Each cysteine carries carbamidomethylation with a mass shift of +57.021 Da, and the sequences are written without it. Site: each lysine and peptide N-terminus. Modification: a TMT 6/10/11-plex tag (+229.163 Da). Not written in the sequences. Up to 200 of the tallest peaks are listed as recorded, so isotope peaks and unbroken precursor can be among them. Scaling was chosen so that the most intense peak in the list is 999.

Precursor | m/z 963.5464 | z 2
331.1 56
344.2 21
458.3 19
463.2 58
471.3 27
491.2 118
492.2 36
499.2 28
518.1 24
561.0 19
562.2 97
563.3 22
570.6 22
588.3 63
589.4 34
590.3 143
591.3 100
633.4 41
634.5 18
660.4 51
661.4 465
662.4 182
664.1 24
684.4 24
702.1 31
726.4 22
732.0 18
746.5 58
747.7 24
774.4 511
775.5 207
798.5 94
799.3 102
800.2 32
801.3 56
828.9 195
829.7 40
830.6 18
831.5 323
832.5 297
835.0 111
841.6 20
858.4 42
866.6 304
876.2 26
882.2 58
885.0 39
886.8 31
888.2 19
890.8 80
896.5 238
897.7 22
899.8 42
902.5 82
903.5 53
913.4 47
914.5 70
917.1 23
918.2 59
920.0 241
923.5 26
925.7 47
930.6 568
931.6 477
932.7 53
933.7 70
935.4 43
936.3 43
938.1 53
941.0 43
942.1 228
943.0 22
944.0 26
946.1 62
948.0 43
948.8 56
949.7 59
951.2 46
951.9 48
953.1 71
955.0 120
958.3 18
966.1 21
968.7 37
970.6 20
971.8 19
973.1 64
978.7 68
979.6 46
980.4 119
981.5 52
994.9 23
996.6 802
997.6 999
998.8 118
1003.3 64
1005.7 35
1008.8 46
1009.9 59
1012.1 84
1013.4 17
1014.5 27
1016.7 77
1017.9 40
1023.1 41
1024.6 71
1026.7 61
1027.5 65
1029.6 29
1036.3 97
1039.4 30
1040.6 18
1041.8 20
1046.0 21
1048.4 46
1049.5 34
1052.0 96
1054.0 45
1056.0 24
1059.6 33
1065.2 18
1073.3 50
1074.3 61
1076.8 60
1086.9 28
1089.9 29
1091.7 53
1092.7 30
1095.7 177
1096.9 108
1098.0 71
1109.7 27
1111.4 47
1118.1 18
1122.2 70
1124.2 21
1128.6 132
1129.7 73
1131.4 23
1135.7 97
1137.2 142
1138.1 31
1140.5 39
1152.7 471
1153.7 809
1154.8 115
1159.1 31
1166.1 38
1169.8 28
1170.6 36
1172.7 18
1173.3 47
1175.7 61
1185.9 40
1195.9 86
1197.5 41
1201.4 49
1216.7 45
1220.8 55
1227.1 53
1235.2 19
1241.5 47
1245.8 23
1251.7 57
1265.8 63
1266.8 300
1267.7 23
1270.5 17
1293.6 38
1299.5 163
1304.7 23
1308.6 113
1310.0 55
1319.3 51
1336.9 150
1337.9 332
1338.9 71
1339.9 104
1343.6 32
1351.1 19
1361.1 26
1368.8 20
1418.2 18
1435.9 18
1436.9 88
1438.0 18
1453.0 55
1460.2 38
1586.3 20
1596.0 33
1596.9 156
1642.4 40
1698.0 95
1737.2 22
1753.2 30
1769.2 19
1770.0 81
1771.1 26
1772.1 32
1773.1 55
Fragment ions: {"588.3": "y4", "798.5": "y6", "996.6": "y8", "1095.7": "y9", "1152.7": "y10", "1265.8": "y11", "1336.9": "y12", "1596.0": "y14", "491.2": "b2", "590.3": "b3", "661.4": "b4", "774.4": "b5", "831.5": "b6", "930.6": "b7", "1128.6": "b9", "344.2": "y2-NH3", "684.4": "y5-NH3", "1135.7": "y10-NH3", "562.2": "a3", "746.5": "a5", "492.2": "b2 iso1", "662.4": "b4 iso1", "775.5": "b5 iso1", "1096.9": "y9 iso1", "1129.7": "b9 iso1"}
ID: TCVAIGVPTPIINWR
How sure: firm, 99%
Lower-ranked matches: none in contention
Molecular formula: C85[13C]4H145N22[15N]O22S | Precursor mass error: +1.2 ppm | Share of listed intensity explained: 29% | Cleavages seen: 9 of 14 | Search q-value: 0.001 | Organism: Homo sapiens | Specificity: one end was not made by the enzyme

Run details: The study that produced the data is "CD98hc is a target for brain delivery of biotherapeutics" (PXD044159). The biological source of the sample is Homo sapiens. Digestion protease: trypsin. Data were collected with CID fragmentation on Orbitrap Fusion. Low-resolution MS/MS; allow 0.5 m/z on fragment masses.